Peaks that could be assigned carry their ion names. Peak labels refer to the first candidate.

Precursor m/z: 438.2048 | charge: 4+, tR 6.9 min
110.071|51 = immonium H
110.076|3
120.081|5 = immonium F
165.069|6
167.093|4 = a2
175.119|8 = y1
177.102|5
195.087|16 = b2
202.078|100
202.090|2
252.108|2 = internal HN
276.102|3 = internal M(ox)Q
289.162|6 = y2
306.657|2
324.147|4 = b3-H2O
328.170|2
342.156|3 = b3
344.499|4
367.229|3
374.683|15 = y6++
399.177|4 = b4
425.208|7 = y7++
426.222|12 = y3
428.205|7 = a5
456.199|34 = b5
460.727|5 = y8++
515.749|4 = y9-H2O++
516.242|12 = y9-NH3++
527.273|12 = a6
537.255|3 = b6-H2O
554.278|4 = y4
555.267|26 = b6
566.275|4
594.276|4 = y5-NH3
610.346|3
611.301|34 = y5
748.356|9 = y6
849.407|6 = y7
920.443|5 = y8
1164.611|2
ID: HGFGGVM(ox)QATHGQHNR (prob. 99%)
Calculated mass: 1748.7914 Da | Error: -0.7 ppm | Share of listed intensity explained: 69% | Cleavages seen: 13 of 15 | Measured neutral mass: 1748.790 Da

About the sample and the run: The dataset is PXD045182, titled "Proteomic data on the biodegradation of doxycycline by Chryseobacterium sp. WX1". This one is from Chryseobacterium sp. P567. Conditions of this sample: strain: WX1; material: cells; time: 24 h; medium: doxycycline degradation medium. Digested with trypsin. Precursors were fragmented using HCD; instrument: Orbitrap Exploris 480.